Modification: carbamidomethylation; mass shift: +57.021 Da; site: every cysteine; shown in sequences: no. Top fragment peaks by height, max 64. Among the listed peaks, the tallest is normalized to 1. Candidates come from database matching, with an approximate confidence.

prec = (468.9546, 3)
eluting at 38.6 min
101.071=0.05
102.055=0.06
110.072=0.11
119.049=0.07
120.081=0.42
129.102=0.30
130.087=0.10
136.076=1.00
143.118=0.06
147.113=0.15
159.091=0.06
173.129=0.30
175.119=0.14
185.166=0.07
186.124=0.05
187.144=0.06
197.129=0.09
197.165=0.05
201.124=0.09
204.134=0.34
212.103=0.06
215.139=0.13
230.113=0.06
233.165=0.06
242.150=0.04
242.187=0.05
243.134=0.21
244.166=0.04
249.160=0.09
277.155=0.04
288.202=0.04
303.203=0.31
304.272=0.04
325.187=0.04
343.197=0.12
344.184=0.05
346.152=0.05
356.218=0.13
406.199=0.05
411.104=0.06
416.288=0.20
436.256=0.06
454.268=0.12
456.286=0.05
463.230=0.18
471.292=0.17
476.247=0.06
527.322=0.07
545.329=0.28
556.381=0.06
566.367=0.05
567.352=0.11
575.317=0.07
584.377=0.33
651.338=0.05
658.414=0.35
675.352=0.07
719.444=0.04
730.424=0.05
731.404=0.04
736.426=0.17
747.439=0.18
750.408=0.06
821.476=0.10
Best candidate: KLTQLYLEIVGK
Certainty: very strong
Close rivals: none
Precursor mass error: +2.3 ppm; Intensity explained: 68%; Backbone bonds with an ion: 9 of 11; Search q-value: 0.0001; Protein match: Coatomer subunit beta (Q9U4N3); Precursor neutral mass: 1403.842 Da
Assignments: [(136.08, "imm. Y"), (658.41, "y6"), (204.13, "y2"), (584.38, "b5"), (303.20, "y3"), (129.10, "y1-H2O"), (545.33, "y5"), (243.13, "int. LE"), (416.29, "y4"), (747.44, "b6"), (471.29, "b4"), (147.11, "y1"), (356.22, "int. LEI"), (215.14, "int. LT"), (343.20, "int. LTQ"), (454.27, "b4-NH3"), (567.35, "b5-NH3"), (130.09, "y1-NH3"), (821.48, "y7"), (197.13, "int. LT-H2O"), (249.16, "int. LY-CO"), (527.32, "y5-H2O"), (187.14, "int. LT-CO"), (556.38, "a5"), (102.06, "imm. E"), (230.11, "int. TQ"), (212.10, "int. TQ-H2O"), (406.20, "int. YLE"), (566.37, "b5-H2O"), (186.12, "y2-H2O"), (101.07, "imm. Q"), (242.19, "b2"), (325.19, "int. LTQ-H2O"), (277.16, "int. LY"), (242.15, "int. QL"), (719.44, "a6")]

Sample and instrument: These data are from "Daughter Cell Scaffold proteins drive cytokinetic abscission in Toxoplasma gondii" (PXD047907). Organism of origin: Toxoplasma gondii GT1. The proteins underwent trypsin digestion. Mass spectrometer: Q Exactive.